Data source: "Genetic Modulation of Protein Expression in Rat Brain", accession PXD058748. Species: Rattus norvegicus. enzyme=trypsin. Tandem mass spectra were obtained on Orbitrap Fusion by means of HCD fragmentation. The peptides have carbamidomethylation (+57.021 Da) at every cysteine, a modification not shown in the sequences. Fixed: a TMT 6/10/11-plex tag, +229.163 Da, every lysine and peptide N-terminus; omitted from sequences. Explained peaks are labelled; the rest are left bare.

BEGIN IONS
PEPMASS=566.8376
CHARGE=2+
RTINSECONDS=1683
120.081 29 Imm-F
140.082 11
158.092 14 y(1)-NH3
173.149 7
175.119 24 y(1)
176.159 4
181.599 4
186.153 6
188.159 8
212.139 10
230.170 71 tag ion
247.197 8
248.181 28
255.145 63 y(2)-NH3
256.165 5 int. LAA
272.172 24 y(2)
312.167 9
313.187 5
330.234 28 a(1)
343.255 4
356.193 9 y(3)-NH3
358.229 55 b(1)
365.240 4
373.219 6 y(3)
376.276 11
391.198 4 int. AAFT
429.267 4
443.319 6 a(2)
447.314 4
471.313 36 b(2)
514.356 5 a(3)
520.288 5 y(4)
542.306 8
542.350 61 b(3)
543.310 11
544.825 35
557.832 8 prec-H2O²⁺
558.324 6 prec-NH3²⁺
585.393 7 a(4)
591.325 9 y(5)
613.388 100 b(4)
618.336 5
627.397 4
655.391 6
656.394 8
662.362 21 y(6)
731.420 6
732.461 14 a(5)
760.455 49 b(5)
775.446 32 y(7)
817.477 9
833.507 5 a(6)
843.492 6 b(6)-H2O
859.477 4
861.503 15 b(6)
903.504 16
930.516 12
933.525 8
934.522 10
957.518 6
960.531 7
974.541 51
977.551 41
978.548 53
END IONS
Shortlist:
1. QLAAFTPR (99%)
PTMs: only the fixed ones
Theoretical neutral mass: 1131.6603 Da
Error: +0.3 ppm
Matched intensity: 63%
Backbone bonds with an ion: 7 of 7
Protein's organism: Rattus norvegicus